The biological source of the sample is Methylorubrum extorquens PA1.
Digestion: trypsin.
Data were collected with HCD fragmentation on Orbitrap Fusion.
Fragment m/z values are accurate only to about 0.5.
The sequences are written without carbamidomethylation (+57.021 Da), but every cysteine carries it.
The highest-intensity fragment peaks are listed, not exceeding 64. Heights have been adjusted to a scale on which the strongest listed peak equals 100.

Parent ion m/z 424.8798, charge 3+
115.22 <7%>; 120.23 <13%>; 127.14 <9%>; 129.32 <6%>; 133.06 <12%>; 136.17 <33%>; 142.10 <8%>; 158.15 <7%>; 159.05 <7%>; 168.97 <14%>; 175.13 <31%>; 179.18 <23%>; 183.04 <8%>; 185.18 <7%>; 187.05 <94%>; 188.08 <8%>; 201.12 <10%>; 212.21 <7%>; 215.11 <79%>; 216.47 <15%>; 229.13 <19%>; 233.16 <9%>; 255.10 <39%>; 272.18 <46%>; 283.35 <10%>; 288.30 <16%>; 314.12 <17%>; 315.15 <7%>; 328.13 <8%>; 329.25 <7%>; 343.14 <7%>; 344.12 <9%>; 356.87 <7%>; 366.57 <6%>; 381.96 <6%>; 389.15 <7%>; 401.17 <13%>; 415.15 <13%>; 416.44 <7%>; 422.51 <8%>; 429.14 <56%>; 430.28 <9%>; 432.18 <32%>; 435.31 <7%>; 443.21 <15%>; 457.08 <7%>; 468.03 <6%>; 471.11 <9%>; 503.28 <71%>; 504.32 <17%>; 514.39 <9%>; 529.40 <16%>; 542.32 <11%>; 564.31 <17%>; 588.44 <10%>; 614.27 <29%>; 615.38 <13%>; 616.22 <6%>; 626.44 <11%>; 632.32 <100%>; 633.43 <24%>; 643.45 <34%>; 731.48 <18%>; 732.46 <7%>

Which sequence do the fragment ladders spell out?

The neutral mass is 1271.618 Da for the 3+ precursor at m/z 424.8798.

y series read C-terminus first; origin at water plus a proton (19.018):
y1 175.13: +156.11 = R
y2 272.18: +97.05 = P
y3 432.18: +160.00 = C(+57.02)
y4 503.28: +71.10 = A
y5 632.32: +129.04 = E
y6 731.48: +99.16 = V
Last y ion to MH+: 541.14 = an open gap

b-ion series, N-terminus onward, starting at 1.007 (a proton):
b2 215.11: +214.10 = maybe D + V, or L/I + T; order not shown
b3 314.12: +99.01 = V
b4 429.14: +115.02 = D
b5 542.32: +113.18 = L/I

Sequence with mass gaps: [214.10 Da]VDLVEACPR. L is written for L/I.

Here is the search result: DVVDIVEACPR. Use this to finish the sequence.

Gap 214.10 -> DV (214.095)
Calculated mass 1271.618 Da; observed 1271.618 Da.

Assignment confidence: 0.99
Marked peaks: y5 632.32; a2 187.05; b2 215.11; y4 503.28; b4 429.14; y2 272.18; y3 432.18; y1 175.13; y5-18 614.27; y5 13C 633.43; y6 731.48; y4 13C 504.32; b3 314.12; y3-17 415.15; a4 401.17; y5-18 13C 615.38; b5 542.32; b4 13C 430.28; y1-17 158.15; y6 13C 732.46